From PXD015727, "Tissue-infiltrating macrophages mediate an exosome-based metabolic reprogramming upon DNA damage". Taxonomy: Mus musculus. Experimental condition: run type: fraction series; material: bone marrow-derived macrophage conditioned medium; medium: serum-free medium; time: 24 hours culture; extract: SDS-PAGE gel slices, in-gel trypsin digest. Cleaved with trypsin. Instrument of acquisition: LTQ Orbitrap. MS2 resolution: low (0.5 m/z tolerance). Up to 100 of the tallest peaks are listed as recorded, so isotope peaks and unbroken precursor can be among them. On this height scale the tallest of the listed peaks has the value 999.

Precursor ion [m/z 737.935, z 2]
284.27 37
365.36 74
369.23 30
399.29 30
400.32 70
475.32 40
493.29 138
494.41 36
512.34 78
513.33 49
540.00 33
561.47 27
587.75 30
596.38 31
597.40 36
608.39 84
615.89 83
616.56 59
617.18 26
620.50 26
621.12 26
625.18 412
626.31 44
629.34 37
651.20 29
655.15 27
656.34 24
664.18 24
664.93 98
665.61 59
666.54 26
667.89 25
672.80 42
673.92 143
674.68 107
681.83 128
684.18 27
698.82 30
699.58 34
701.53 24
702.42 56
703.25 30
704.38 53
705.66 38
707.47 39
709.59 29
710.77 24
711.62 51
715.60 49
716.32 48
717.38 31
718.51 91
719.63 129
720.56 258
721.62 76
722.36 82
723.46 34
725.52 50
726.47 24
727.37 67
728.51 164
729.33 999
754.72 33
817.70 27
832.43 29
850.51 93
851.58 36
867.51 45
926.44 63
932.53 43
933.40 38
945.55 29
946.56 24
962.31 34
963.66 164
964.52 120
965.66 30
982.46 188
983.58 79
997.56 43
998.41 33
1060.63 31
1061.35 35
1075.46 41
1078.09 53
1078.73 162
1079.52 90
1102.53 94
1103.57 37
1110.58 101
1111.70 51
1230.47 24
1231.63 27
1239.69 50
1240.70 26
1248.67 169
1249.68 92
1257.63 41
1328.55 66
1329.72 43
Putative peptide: IIGIDINKDKFAK (high, 99%)
Calculated monoisotopic mass: 1473.8555 Da
Matched intensity: 52%
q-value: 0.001
Taxon: Mus musculus
Order not fixed by the main ion series: I6-K8
Assigned peaks:
284.27	b3
365.36	y3
475.32	y4-H2O
493.29	y4
512.34	b5
608.39	y5
615.89	y11-H2O++
625.18	b6 or y11++
664.93	b12++
681.83	y12++
718.51	y6-H2O
722.36	b7-NH3
723.46	b7-NH3 13C
729.33	precursor-H2O++
832.43	y7-H2O
850.51	y7 or b8-NH3
867.51	b8
945.55	y8-H2O
963.66	y8
982.46	b9
983.58	b9 13C
1060.63	y9-H2O
1078.73	y9
1110.58	b10
1111.70	b10 13C
1231.63	y11-NH3
1239.69	b11-H2O
1248.67	y11
1249.68	y11 13C
1257.63	b11